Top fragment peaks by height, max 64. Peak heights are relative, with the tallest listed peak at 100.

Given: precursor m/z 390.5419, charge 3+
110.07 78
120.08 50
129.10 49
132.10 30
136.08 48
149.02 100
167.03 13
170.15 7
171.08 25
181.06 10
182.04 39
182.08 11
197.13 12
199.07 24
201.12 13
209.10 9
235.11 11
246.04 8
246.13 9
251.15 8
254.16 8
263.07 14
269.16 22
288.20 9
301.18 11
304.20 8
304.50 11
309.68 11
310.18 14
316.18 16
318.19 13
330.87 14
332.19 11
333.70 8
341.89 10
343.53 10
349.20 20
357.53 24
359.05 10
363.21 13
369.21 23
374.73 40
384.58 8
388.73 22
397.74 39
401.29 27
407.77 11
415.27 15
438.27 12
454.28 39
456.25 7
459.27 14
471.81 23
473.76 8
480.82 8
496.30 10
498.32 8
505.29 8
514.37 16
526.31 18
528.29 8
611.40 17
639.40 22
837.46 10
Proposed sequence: DM[+15.9949]LQRQLHL (prob. 99%)
Modifications: oxidation on M2
Elemental formula: C49H84N16O15S
Calculated monoisotopic mass: 1168.6023 Da
Bonds covered: 5 of 8
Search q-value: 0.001
From protein: Rho guanine nucleotide exchange factor 18 (ARHGEF18, Q6ZSZ5)
Location: 679-687
Taxon: Homo sapiens
Order taken from the database: D1-M2, R5-L7
Assignments:
110.07 78 immonium H
120.08 50 ?
129.10 49 ?
132.10 30 y1
136.08 48 ?
149.02 100 ?
167.03 13 ?
170.15 7 ?
171.08 25 ?
181.06 10 ?
182.04 39 ?
182.08 11 ?
197.13 12 ?
199.07 24 b2-64
201.12 13 ?
209.10 9 ?
235.11 11 ?
246.04 8 ?
246.13 9 ?
251.15 8 y2-18
254.16 8 ?
263.07 14 b2
269.16 22 y2
288.20 9 ?
301.18 11 ?
304.20 8 ?
304.50 11 ?
309.68 11 ?
310.18 14 ?
316.18 16 ?
318.19 13 ?
330.87 14 ?
332.19 11 ?
333.70 8 y5^2
341.89 10 ?
343.53 10 ?
349.20 20 ?
357.53 24 ?
359.05 10 ?
363.21 13 ?
369.21 23 precursor-64^3
374.73 40 ?
384.58 8 ?
388.73 22 ?
397.74 39 y6^2
401.29 27 ?
407.77 11 ?
415.27 15 ?
438.27 12 ?
454.28 39 y7^2
456.25 7 ?
459.27 14 ?
471.81 23 ?
473.76 8 ?
480.82 8 ?
496.30 10 ?
498.32 8 ?
505.29 8 ?
514.37 16 ?
526.31 18 ?
528.29 8 ?
611.40 17 ?
639.40 22 ?
837.46 10 b7-64

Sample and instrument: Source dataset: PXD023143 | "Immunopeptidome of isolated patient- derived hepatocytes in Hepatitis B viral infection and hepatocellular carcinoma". Sample: Homo sapiens. Experimental condition: extract: HLA-I bound peptides (immunoprecipitation). The peptides went into the measurement without being digested by a protease. The mass spectrometer used was Orbitrap Fusion Lumos, with HCD as the fragmentation method.